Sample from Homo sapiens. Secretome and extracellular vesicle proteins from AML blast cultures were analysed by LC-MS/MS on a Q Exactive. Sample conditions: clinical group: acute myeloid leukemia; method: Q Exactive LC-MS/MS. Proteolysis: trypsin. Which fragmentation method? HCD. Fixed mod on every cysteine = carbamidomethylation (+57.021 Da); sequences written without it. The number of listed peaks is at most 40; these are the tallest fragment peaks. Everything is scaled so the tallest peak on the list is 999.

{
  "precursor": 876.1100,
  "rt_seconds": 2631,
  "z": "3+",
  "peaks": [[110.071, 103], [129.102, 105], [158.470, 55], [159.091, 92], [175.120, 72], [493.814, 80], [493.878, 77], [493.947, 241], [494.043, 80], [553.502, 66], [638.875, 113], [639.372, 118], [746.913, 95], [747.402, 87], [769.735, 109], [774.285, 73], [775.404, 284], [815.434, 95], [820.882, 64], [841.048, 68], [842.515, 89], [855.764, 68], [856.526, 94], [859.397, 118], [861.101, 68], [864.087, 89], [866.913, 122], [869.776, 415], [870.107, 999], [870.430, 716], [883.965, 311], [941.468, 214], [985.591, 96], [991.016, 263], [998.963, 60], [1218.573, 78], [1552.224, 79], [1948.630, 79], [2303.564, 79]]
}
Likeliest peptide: WDTNKVDHHTDKYENNKLIVR with an M+1 precursor
Confidence: 0.90
Calculated monoisotopic mass: 2624.3095 Da; Share of listed intensity explained: 53%; From protein: Coagulation factor XIII A chain (F13A1, P00488); Measured neutral mass: 2625.308 Da (M+1 peak); Order not shown by the fragments: W1-K5, T10-D11, K12-Y13, N15-V20
Fragment matches: y1 = 175.120 | y7 = 856.526 | y8 = 985.591 | y10^2 = 638.875 | y12^2 = 746.913 | y13^2 = 815.434 | y14^2 = 883.965 | y15^2 = 941.468 | y16^2 = 991.016 | b7 = 859.397 | b13^2 = 820.882 | prec-18^3 = 869.776 | prec-17^3 = 870.107 | imm. H = 110.071 | imm. W = 159.091 | y10^2 isotope = 639.372